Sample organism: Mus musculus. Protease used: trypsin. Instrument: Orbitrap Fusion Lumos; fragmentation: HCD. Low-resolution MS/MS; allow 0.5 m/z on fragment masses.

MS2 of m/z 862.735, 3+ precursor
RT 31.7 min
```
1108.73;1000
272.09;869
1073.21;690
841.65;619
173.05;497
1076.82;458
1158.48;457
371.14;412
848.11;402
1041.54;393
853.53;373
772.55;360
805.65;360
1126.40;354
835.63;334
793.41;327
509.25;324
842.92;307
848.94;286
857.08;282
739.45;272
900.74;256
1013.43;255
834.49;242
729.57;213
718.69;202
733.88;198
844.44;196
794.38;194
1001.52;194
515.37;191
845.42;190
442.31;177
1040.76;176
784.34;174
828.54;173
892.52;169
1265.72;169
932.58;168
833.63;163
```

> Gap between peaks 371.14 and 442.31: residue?
The two peaks differ by 71.17; this matches alanine (A), residue mass 71.04.

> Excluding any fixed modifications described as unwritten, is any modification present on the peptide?
Yes, it has carbamylation on the N-terminus and oxidation on M18.

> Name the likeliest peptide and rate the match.
(carb)-EVVAGSHELGQDYEHVTM(ox)LQER
How sure: 90%

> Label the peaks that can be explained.
793.41 y6, 892.52 y7, 515.37 y8 2+, 1158.48 y9, 718.69 y11 2+, 932.58 y15 2+, 1073.21 y18 2+, 1108.73 y19 2+, 739.45 y19 3+, 772.55 y20 3+, 805.65 y21 3+, 173.05 b1, 272.09 b2, 371.14 b3, 442.31 b4, 848.11 b15 2+, 857.08 precursor-H2O 3+, 794.38 y6 13C

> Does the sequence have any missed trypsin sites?
No site was missed.